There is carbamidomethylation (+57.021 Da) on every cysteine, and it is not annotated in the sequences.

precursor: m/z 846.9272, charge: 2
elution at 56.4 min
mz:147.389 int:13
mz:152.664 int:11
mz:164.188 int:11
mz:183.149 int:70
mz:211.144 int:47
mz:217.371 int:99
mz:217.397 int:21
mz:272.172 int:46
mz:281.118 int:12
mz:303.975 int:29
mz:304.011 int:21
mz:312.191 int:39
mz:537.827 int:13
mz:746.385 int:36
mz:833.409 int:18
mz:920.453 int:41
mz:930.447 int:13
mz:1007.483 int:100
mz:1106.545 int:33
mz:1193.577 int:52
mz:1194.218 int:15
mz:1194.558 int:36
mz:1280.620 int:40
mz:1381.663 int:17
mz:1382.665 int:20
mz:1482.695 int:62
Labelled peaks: 1007.483 [y9], 183.149 [a2], 1482.695 [y14], 1193.577 [y11], 211.144 [b2], 272.172 [y2], 920.453 [y8], 1280.620 [y12], 312.191 [b3], 746.385 [y6], 1106.545 [y10], 1382.665 [y13 13C], 833.409 [y7], 1381.663 [y13]
Shortlist:
1) PITTSSVSSSPFTEPR - secure
Modified residues: none | Calculated mass: 1691.8366 Da | Precursor mass error: +1.9 ppm | Intensity explained: 68% | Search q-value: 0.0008 | Protein match: Reticulon (rtn1a, Q4G5V7) | Taxon: Danio rerio

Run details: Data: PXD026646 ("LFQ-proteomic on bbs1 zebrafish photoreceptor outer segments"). This sample is of Danio rerio origin. Conditions of this sample: material: photoreceptor outer segments (retina); genotype: wild type sibling; time: adult, 5 months; extract: sucrose gradient enriched outer segments. Protease used: trypsin. Spectra from Q Exactive HF, fragmentation method HCD.